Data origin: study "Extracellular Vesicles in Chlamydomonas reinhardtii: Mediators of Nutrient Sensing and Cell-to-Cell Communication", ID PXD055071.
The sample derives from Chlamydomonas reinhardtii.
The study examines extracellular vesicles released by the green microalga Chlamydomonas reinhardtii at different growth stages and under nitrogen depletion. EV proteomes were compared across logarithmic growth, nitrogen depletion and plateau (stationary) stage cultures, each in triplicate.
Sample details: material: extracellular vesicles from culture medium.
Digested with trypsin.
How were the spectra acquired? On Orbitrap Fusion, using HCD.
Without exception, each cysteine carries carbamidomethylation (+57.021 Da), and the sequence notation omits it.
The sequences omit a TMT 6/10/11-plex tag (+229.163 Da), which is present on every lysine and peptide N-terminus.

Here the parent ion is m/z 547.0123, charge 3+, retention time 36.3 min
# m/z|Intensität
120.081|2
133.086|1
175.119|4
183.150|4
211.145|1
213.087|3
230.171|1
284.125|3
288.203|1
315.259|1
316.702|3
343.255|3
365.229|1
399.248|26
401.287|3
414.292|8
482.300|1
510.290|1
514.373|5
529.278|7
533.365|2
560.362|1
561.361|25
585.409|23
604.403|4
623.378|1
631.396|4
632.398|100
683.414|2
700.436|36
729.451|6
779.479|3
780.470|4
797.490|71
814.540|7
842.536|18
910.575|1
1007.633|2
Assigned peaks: 120.081 is F immonium; 175.119 is y1; 183.150 is PL-28 internal; 211.145 is PL internal; 213.087 is PD internal; 230.171 is intact tag; 284.125 is PDA internal; 288.203 is y2; 315.259 is a1; 343.255 is b1; 399.248 is y7^2; 401.287 is y3; 414.292 is b2; 510.290 is PDALL internal; 514.373 is y4; 533.365 is a3; 561.361 is b3; 585.409 is y5; 604.403 is a4; 623.378 is PDALLI internal; 632.398 is b4; 683.414 is y6-17; 700.436 is y6; 729.451 is b5; 779.479 is y7-18; 780.470 is y7-17; 797.490 is y7; 814.540 is a6; 842.536 is b6; 910.575 is y8; 1007.633 is y9
Potential peptides:
- LAFAPLPDALLIR (high)
Modifications: only the fixed ones | Elemental formula: C76[13C]4H132N17[15N]O18 | Intensity explained: 95% | Bonds covered: 12 of 12 | Observed mass: 1638.015 Da